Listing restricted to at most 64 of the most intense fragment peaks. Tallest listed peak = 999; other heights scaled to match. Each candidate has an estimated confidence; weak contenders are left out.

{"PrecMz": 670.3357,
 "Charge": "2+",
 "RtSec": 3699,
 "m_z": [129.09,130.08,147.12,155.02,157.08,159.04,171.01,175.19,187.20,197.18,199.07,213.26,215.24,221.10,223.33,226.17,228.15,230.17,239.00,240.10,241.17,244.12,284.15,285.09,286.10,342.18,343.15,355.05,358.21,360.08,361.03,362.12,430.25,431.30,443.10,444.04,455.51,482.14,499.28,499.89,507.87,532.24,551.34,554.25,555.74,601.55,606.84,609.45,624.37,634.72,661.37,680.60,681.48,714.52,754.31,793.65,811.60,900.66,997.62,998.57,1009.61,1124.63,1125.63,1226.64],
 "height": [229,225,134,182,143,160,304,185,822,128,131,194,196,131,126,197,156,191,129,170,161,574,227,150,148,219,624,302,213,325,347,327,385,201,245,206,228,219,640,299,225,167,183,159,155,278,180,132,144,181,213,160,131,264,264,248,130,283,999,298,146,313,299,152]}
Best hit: IGGDPGELGNWPK
Confidence: 99%
Molecular formula: C60H90N16O19 | Calculated monoisotopic mass: 1338.6568 Da | Precursor error: +0.0 ppm | Intensity explained: 37% | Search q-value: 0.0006 | From protein: WSC domain-containing protein (FOXG_13095, A0A0J9WSF2) | Position in protein: 881-893 | Species: Fusarium oxysporum | Measured neutral mass: 1338.657 Da
Ions assigned:
997.62: y9
499.28: y9 2+
343.15: b4
244.12: y2
430.25: y3
171.01: b2
998.57: y9 M+1
900.66: y8
601.55: y5
714.52: y6
129.09: y1-H2O
661.37: precursor-H2O 2+
226.17: y2-H2O
159.04: Imm-W
228.15: b3
1226.64: y12
147.12: y1

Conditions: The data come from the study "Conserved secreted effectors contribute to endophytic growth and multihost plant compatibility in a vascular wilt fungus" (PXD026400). Organism(s): Fusarium oxysporum f. sp. lycopersici 4287. The protease here was trypsin. The spectra were recorded on LTQ Orbitrap Elite. MS2 resolution: low (0.5 m/z tolerance).